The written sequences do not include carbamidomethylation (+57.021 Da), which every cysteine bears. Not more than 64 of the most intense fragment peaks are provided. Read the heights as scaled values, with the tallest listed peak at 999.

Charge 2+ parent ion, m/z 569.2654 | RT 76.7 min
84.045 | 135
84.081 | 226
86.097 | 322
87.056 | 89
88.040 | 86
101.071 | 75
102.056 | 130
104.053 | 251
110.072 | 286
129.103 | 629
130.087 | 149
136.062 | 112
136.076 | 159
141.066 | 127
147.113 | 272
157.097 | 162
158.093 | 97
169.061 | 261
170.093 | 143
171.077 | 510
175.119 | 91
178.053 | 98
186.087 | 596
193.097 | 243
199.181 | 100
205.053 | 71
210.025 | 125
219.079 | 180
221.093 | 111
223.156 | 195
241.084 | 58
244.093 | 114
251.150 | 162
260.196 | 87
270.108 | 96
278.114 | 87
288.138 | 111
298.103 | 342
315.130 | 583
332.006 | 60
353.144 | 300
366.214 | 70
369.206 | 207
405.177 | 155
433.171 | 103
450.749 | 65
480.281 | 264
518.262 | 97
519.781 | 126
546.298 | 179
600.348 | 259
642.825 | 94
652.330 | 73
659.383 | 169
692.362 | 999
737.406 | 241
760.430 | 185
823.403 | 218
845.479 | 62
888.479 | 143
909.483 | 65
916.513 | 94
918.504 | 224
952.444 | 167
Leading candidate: ANEMPDGYLK
Estimated confidence: very high, 99%
Next best: -
Calculated monoisotopic mass: 1136.5172 Da | Explained intensity: 51% | Measured neutral mass: 1136.516 Da
Matched peaks:
immonium E-18: 84.045
immonium K-17: 84.081
immonium L/I: 86.097
immonium N: 87.056
immonium D: 88.040
immonium E: 102.056
immonium M: 104.053
y1-18: 129.103
y1-17: 130.087
immonium Y: 136.076
y1: 147.113
a2: 158.093
b2-17: 169.061
b2: 186.087
y2: 260.196
PDG internal: 270.108
b3-17: 298.103
b3: 315.130
PDGY internal: 433.171
y4: 480.281
y6: 692.362
y7: 823.403
y8: 952.444
Probably co-isolated: GYGTTLGNSLR (2+), giving y1 175.119, b2 221.093, b3 278.114, y5 546.298, y6 659.383, y7 760.430, y9 918.504

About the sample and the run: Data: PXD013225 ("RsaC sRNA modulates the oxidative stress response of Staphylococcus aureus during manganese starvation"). The sample comes from Staphylococcus aureus. The sample: material: cytoplasmic proteins; method: label-free nanoLC-MS/MS. The digestion used trypsin.